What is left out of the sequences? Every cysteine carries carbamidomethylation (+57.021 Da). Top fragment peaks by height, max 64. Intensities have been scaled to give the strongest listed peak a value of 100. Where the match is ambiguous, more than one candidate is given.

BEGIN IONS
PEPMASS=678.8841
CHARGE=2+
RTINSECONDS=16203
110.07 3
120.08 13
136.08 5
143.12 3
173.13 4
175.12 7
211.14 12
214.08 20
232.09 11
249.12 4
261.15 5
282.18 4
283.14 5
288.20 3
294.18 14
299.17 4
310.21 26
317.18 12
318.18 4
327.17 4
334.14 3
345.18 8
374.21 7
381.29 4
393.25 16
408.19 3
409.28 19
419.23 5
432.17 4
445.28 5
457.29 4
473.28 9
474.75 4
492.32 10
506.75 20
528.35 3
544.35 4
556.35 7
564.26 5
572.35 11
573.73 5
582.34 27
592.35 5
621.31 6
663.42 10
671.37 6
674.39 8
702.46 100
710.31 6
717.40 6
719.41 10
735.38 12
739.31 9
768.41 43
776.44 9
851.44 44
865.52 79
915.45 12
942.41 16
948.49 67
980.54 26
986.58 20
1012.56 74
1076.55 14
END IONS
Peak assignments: 294.18 y2 +FK | 393.25 y3 +V | 492.32 y4 +V | 702.46 y6 +PL | 865.52 y7 +Y | 232.09 b3 +SSG | 345.18 b4 +L | 214.08 b3-H2O | 327.17 b4-H2O | 317.18 a4 | 310.21 internal PLV | 318.18 internal GLF | 374.21 internal YPL | 408.19 internal FYP | 409.28 internal PLVV | 473.28 internal YPLV | 556.35 internal PLVVF | 120.08 immonium F | 136.08 immonium Y
Possible identities: {"SSGLFYPLVVFK": "99%"}
Modifications: none
Chemical formula: C68H101N13O16
Theoretical neutral mass: 1355.7489 Da
Mass error: +3.5 ppm
Protein's organism: Toxoplasma gondii

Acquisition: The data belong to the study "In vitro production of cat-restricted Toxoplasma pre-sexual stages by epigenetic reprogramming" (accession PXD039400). The study's record names Homo sapiens and Toxoplasma gondii RH. The sample: strain: RH AP2XII-1 mAID / AP2XI-2 mAID; material: infected human foreskin fibroblast cells; genotype: AP2XII-1 and AP2XI-2 conditional double knockdown (auxin-inducible degron); treatment: indole-3-acetic acid (AP2 depletion); time: 48 h; medium: DMEM with 10% fetal bovine serum. Peptides were produced with trypsin as the protease. Instrument for these spectra: Q Exactive HF.